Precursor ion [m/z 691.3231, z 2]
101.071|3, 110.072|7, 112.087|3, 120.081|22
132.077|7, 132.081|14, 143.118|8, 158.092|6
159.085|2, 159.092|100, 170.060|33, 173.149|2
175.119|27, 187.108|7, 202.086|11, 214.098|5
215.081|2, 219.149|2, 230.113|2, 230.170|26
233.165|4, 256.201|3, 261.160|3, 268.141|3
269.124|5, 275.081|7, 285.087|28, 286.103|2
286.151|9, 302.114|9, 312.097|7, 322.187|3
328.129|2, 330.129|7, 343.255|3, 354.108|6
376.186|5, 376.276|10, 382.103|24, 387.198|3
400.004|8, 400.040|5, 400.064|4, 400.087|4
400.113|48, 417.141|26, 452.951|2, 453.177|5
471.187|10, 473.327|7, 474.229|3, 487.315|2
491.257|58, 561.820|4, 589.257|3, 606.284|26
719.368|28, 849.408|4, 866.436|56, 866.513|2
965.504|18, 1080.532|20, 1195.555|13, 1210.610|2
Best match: WDDVFLDSTQR
Confidence in the match: confident, 99%
Close rivals: none found
Elemental formula: C61H88N16O21; Monoisotopic mass: 1380.6310 Da; Share of listed intensity explained: 58%; Bond coverage: 8 of 10; Measured neutral mass: 1380.632 Da; Stretches of unproven order: S8-Q10
Peaks accounted for: 101.071 is imm. Q | 112.087 is imm. R-17 | 120.081 is imm. F | 158.092 is y1-17 | 159.092 is imm. W | 175.119 is y1 | 230.113 is internal-TQ | 233.165 is internal-FL-28 | 261.160 is internal-FL | 286.151 is y2-17 | 302.114 is b2 | 330.129 is internal-DDV | 376.186 is internal-FLD | 387.198 is y3-17 | 417.141 is b3 | 474.229 is y4-17 | 491.257 is y4 | 589.257 is y5-17 | 606.284 is y5 | 719.368 is y6 | 849.408 is y7-17 | 866.436 is y7 | 965.504 is y8 | 1080.532 is y9 | 1195.555 is y10

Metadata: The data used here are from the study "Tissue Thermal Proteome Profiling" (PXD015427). Biological source: Rattus norvegicus. The proteins were cleaved with trypsin. Run on Q Exactive, fragmented with HCD.